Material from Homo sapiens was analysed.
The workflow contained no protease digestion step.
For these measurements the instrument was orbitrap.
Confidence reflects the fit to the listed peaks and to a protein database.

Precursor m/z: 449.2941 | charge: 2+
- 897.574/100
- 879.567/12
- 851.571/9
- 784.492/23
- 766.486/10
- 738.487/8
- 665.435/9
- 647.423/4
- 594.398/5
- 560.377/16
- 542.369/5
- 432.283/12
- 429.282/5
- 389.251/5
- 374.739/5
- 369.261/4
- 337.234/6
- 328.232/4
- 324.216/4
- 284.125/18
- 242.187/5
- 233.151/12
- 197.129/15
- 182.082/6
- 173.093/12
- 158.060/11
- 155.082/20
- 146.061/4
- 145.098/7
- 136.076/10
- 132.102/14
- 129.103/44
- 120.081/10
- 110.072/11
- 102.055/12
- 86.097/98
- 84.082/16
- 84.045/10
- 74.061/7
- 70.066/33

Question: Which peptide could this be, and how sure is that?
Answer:
- [-17.0265]-QLLKKATL (prob. 0.99)

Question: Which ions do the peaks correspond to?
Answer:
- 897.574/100 prec
- 879.567/12 none
- 851.571/9 none
- 784.492/23 none
- 766.486/10 b7
- 738.487/8 a7
- 665.435/9 b6
- 647.423/4 b6-H2O
- 594.398/5 b5
- 560.377/16 y5
- 542.369/5 y5-H2O
- 432.283/12 y4
- 429.282/5 internal KKAT
- 389.251/5 none
- 374.739/5 b7-H2O^2
- 369.261/4 none
- 337.234/6 y6^2
- 328.232/4 y6-H2O^2
- 324.216/4 b6-H2O^2
- 284.125/18 none
- 242.187/5 none
- 233.151/12 y2
- 197.129/15 a2
- 182.082/6 none
- 173.093/12 none
- 158.060/11 none
- 155.082/20 none
- 146.061/4 none
- 145.098/7 none
- 136.076/10 none
- 132.102/14 y1
- 129.103/44 none
- 120.081/10 none
- 110.072/11 none
- 102.055/12 none
- 86.097/98 immonium L/I
- 84.082/16 immonium K-NH3
- 84.045/10 a1
- 74.061/7 immonium T
- 70.066/33 none

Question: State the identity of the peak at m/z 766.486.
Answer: mz=766.486; ion=b7; description=the first 7 residues (QLLKKAT), charge 1+